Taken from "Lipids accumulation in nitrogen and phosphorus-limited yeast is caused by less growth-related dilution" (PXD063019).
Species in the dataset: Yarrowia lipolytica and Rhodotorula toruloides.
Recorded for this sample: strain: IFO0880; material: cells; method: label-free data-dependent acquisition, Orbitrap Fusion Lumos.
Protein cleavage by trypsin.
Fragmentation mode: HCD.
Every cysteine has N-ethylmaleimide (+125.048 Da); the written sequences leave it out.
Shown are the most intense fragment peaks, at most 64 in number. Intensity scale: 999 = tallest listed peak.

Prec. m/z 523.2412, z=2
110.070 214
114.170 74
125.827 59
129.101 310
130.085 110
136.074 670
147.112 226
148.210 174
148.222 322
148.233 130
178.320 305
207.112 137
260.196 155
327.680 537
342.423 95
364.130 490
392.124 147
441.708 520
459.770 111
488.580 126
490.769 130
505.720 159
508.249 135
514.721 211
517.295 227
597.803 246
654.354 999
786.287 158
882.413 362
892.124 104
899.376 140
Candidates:
* YCHEQLK (prob. 99%)
Formula: C46H68N12O14S | Monoisotopic mass: 1044.4699 Da | Precursor error: -1.9 ppm | Cleavages seen: 5 of 6 | Neutral mass: 1044.468 Da | Residues whose order the peaks leave open: E4-Q5
Fragment ions:
y1	147.112
y2	260.196
y4	517.295
y5	654.354
y5++	327.680
y6	882.413
y6++	441.708
b2	392.124
b5	786.287
b6	899.376
y1-H2O	129.101
y1-NH3	130.085
a2	364.130
parent-NH3++	514.721
internal HEQL	508.249
imm. H	110.070
imm. Y	136.074